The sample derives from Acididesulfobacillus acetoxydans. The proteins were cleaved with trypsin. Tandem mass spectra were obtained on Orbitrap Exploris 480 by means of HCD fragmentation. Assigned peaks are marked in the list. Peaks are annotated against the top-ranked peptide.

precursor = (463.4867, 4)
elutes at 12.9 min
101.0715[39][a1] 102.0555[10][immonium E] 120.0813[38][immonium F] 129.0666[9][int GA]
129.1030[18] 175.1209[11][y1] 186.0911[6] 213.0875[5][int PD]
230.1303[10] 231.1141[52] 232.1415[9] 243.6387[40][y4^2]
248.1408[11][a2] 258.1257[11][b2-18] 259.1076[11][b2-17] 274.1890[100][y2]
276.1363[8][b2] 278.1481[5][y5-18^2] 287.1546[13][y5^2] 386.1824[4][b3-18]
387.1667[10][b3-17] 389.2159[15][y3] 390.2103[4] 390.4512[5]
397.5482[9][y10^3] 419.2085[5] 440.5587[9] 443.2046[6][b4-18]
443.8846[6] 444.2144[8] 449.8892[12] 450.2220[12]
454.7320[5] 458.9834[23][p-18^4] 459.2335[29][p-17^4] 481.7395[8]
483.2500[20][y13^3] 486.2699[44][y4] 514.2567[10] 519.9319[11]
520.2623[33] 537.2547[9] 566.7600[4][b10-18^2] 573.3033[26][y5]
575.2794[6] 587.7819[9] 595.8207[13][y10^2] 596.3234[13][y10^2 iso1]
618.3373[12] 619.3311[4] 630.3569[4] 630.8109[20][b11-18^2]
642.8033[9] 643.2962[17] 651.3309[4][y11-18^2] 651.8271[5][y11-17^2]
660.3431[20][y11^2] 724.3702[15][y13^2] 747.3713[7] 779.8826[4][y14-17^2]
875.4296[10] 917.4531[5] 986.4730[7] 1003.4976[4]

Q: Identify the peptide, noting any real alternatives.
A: QFQGAEFREGKSPDVR, almost certain

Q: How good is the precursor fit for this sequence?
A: Against the calculated m/z of 463.4841, the error is +5.7 ppm.

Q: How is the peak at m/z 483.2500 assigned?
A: m/z 483.2500 is identified as y13^3, representing the last 13 residues (GAEFREGKSPDVR), charge 3+.